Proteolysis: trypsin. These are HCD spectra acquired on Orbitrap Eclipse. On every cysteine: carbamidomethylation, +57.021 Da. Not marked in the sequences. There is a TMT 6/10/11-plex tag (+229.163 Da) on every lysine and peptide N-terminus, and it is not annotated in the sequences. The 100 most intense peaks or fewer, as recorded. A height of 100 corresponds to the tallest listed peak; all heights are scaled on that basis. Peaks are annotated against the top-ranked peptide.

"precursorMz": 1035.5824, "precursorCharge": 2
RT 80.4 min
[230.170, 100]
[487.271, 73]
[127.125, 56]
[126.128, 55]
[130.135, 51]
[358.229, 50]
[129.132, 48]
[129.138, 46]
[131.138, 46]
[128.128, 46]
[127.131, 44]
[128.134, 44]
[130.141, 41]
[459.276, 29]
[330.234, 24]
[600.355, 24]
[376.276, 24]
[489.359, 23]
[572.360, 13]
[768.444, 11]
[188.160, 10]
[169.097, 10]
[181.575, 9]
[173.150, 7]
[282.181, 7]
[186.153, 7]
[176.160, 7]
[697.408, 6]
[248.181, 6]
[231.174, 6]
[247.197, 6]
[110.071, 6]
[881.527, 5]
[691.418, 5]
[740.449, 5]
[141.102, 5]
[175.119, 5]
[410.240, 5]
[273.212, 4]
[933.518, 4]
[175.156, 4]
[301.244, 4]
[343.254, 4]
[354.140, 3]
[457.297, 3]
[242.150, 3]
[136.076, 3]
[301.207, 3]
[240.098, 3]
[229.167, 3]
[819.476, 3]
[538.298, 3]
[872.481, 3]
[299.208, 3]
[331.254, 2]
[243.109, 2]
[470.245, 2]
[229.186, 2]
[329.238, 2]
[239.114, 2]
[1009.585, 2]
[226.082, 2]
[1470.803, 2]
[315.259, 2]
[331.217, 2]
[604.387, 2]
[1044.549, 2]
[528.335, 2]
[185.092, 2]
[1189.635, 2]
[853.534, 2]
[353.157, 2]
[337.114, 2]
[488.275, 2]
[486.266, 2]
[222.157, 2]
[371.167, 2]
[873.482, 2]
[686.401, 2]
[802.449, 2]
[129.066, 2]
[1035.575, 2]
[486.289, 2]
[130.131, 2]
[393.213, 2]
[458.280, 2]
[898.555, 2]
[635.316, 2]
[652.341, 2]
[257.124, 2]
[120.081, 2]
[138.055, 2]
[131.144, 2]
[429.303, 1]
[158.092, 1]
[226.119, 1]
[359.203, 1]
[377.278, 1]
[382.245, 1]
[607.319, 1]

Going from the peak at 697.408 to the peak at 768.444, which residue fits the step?
gap=71.036; residue=alanine (A); residue mass=71.037

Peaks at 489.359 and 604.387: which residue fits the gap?
The spacing comes out at 115.028. That corresponds to aspartate (D), residue mass 115.027.

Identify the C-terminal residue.
Lysine, written K.

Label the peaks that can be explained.
126.128,tag reporter
127.125,tag reporter
127.131,tag reporter
128.128,tag reporter
128.134,tag reporter
129.132,tag reporter
129.138,tag reporter
130.131,tag reporter
130.135,tag reporter
130.141,tag reporter
131.138,tag reporter
131.144,tag reporter
141.102,int(PA-CO)
169.097,int(PA)
230.170,tag ion
231.174,tag ion M+1
242.150,int(LQ)
243.109,int(QN)
257.124,int(QQ)
282.181,int(LPA)
330.234,a1+
358.229,b1+
371.167,int(QQN)
376.276,y1+
377.278,y1+ M+1
410.240,int(PALQ)
459.276,a2+
470.245,b2-NH3+
487.271,b2+
488.275,b2+ M+1
489.359,y2+
538.298,int(PALQQ)
572.360,a3+
600.355,b3+
604.387,y3+
652.341,int(PALQQN)
691.418,y4+
697.408,b4+
740.449,a5+
768.444,b5+
802.449,y5-NH3+
819.476,y5+
853.534,a6+
881.527,b6+
933.518,y6+
1009.585,b7+
1035.575,parent++
1044.549,y7-NH3+
1189.635,y8+
1470.803,y11+

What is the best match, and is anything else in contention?
QELPALQQNQSDLK
Conf.: 0.99

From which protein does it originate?
Actin cross-linking family 7 (Macf1, B1ARU4), residues 3607 to 3620.